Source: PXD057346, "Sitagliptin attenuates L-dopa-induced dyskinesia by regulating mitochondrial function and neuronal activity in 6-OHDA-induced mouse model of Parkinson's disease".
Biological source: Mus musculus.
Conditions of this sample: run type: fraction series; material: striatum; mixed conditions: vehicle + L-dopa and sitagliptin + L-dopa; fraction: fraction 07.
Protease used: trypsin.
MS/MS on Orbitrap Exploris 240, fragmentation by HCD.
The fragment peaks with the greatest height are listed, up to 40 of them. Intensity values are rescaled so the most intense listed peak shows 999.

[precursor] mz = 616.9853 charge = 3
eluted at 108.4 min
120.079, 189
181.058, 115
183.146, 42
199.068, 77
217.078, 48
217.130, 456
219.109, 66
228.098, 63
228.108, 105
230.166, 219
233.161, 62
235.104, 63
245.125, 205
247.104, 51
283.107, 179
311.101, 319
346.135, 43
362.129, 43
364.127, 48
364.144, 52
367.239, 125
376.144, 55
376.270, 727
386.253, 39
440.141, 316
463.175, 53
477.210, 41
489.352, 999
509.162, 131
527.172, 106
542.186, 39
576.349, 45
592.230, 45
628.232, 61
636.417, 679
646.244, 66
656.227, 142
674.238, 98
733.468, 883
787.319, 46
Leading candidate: M[Oxidation]YESFIESLPFLK[TMT6plex]
Assignment confidence: 99%
Mods: oxidation on M1 and a TMT 6/10/11-plex tag on K13 | Calculated mass: 1847.9582 Da | Share of listed intensity explained: 89% | Measured neutral mass: 1847.934 Da
Assignments: 120.079 = imm F | 199.068 = internal-ES-H2O | 217.078 = internal-ES | 217.130 = internal-PF-CO | 230.166 = tag ion | 235.104 = internal-SF | 245.125 = internal-PF | 247.104 = b2-CH4SO | 283.107 = a2 | 311.101 = b2 | 346.135 = internal-ESF-H2O | 364.144 = internal-ESF | 367.239 = y4²⁺ | 376.144 = b3-CH4SO | 376.270 = y1 | 440.141 = b3 | 463.175 = b4-CH4SO | 489.352 = y2 | 509.162 = b4-H2O | 527.172 = b4 | 636.417 = y3 | 646.244 = a5 | 656.227 = b5-H2O | 674.238 = b5 | 733.468 = y4 | 787.319 = b6